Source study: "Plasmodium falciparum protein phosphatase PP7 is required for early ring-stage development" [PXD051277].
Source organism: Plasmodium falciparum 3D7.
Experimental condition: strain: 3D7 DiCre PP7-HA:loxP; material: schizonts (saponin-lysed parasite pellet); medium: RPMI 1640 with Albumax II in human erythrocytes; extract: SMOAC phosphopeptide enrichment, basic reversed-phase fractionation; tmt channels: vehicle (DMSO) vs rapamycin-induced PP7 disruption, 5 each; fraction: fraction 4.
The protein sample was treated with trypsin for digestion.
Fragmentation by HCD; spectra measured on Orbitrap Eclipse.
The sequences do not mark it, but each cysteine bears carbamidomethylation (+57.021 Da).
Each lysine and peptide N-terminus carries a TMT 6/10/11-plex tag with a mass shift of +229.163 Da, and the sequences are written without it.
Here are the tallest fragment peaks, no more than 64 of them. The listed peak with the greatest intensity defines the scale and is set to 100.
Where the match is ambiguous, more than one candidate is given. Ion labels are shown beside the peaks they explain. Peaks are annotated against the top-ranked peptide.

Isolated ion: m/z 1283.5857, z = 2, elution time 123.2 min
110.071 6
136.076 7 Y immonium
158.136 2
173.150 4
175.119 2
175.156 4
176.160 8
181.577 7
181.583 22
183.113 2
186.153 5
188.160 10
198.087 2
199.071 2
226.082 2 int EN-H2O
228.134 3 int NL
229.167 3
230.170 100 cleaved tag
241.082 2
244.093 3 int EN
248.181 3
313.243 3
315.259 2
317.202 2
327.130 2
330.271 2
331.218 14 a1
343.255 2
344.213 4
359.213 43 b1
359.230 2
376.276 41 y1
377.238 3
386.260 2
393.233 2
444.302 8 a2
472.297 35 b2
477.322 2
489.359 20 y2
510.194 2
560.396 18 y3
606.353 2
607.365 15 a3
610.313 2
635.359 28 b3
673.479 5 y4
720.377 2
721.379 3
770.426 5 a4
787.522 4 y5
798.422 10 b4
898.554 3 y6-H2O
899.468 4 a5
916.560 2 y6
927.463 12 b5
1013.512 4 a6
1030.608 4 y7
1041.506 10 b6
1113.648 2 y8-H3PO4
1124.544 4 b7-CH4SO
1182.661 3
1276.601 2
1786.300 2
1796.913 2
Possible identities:
1) ELYYENM(+15.99)S(+79.97)T(+79.97)NENLALK [confident]
Molecular formula: C100[13C]8H172N22[15N]2O41P2S; Precursor error: +2.0 ppm; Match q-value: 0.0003; From protein: Bromodomain protein, putative (PF3D7_1234100, Q8I581); Position in protein: 3394-3409; Taxon: Plasmodium falciparum; Precursor neutral mass: 2565.157 Da